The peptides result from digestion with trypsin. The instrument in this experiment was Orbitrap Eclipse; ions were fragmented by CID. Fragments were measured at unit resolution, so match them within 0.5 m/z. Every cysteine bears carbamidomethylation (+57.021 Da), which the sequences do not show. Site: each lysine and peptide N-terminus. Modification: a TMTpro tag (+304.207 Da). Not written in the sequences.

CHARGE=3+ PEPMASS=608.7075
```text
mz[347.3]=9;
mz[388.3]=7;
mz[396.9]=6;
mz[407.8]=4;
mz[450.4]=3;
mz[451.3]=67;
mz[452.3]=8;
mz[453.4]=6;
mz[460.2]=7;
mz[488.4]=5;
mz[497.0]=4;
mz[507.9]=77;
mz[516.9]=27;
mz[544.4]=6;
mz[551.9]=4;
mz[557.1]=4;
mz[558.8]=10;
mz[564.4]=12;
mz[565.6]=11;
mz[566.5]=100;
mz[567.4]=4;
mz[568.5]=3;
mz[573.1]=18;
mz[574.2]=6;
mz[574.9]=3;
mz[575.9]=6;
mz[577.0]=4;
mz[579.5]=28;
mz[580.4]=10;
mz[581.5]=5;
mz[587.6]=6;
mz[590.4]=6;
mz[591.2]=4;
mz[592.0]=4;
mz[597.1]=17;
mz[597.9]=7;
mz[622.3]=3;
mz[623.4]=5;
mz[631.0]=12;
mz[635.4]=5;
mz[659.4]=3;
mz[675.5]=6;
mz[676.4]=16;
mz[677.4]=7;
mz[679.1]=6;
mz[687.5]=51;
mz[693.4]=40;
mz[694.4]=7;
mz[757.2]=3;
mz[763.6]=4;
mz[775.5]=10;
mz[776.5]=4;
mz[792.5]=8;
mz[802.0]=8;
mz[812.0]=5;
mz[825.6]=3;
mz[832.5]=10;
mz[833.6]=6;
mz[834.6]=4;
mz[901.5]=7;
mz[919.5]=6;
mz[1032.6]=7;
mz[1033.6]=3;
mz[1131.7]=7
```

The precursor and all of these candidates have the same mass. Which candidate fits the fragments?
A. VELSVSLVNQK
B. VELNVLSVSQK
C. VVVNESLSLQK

Answer: A
Matching b and y ions: 12 for A, 2 for B and 2 for C.

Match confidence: near certain, 99%
Marked peaks: 347.3 is y3^2 | 451.3 is y1 | 452.3 is y1+i | 497.0 is y6^2 | 507.9 is b7-H2O^2 | 516.9 is b7^2 | 566.5 is b8^2 | 579.5 is y2 | 580.4 is y2+i | 623.4 is b9^2 | 676.4 is y3-NH3 | 677.4 is y3-NH3+i | 687.5 is b10^2 | 693.4 is y3 | 694.4 is y3+i | 775.5 is y4-NH3 | 776.5 is y4-NH3+i | 792.5 is y4 | 832.5 is b5 | 833.6 is b5+i | 919.5 is b6 | 1032.6 is b7 | 1033.6 is b7+i | 1131.7 is b8